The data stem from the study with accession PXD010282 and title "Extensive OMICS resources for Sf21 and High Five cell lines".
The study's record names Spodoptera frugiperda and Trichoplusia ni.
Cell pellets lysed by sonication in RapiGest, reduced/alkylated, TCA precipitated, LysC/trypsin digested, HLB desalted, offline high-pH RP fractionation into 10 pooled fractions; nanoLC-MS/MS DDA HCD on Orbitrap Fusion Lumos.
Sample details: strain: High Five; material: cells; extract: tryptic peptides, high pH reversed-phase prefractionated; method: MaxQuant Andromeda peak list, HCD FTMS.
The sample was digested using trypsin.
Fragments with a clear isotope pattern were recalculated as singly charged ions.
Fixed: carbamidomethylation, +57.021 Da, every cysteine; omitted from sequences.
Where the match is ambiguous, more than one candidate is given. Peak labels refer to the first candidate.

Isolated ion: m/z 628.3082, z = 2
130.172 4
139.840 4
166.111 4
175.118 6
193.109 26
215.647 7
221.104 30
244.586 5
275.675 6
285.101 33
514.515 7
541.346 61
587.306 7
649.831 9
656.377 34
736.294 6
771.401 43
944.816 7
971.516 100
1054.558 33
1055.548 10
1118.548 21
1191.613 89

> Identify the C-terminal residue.
The residue is arginine (R).

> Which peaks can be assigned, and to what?
971.516 y9, 541.346 y5, 771.401 y7, 656.377 y6, 1054.558 y10-CH4SO, 285.101 b2, 221.104 b2-CH4SO, 1118.548 y10, 175.118 y1

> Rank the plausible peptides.
HM[+15.9949]SIN[+0.9840]DLPVGR, probability 0.98

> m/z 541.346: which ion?
The ion y5 gives the peak at m/z 541.346; it corresponds to the last 5 residues (LPVGR), charge 1+.

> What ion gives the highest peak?
m/z 971.516: y9, the last 9 residues (SINDLPVGR), charge 1+.

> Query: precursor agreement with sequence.
theoretical_mz=628.3086; error=-0.7 ppm.